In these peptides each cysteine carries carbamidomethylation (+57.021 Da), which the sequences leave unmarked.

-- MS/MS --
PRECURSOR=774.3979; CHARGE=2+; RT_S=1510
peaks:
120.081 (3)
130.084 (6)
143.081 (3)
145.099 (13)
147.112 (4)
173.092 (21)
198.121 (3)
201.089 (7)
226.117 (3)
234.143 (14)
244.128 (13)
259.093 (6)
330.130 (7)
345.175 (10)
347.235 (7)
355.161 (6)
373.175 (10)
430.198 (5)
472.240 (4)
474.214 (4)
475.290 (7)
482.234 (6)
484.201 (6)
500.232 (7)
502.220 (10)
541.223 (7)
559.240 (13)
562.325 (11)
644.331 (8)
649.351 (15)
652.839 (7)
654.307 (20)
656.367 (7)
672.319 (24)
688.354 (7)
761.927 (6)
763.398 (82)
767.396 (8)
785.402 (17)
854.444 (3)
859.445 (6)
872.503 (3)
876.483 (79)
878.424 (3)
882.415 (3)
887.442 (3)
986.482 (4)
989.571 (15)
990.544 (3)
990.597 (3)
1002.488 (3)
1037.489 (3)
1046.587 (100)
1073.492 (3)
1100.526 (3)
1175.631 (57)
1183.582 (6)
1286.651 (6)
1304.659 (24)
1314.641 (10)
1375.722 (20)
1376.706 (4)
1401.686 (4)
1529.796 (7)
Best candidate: TAAEEGLINSSQISK
Estimated probability: 99%
Other candidates: none found
Mods: none | Chemical formula: C64H110N18O26 | Mass error: -1.7 ppm | Matched intensity: 90% | From protein: Programmed cell death protein (CEY00_Acc23993, A0A2R6Q0T9) | Observed mass: 1546.781 Da | Stretches of unproven order: T1-A2
Assignments:
130.084  y1-NH3
143.081  internal AA
145.099  a2
147.112  y1
173.092  b2
201.089  internal AE
226.117  b3-H2O
234.143  y2
244.128  b3
259.093  internal EE
330.130  internal AEE
345.175  a4
347.235  y3
355.161  b4-H2O
373.175  b4
475.290  y4
484.201  b5-H2O
502.220  b5
541.223  b6-H2O
559.240  b6
562.325  y5
644.331  y12-NH3++
649.351  y6
652.839  y12++
654.307  b7-H2O
672.319  b7
688.354  y13++
763.398  y7
767.396  b8-H2O
785.402  b8
859.445  y8-NH3
876.483  y8
882.415  b9-NH3
986.482  b10
989.571  y9
1046.587  y10
1073.492  b11
1175.631  y11
1183.582  b12-H2O
1286.651  y12-H2O
1304.659  y12
1314.641  b13
1375.722  y13
1401.686  b14

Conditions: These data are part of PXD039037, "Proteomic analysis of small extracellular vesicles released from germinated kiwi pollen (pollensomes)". Organism: Actinidia chinensis. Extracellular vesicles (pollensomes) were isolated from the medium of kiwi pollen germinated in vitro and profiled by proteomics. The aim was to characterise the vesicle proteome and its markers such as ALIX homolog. Sample conditions: material: extracellular vesicles from pollen; treatment: germinated pollen; medium: germination medium (10% sucrose, boric acid, calcium nitrate). Digestion of the proteins employed trypsin. Spectrometer: TripleTOF 6600.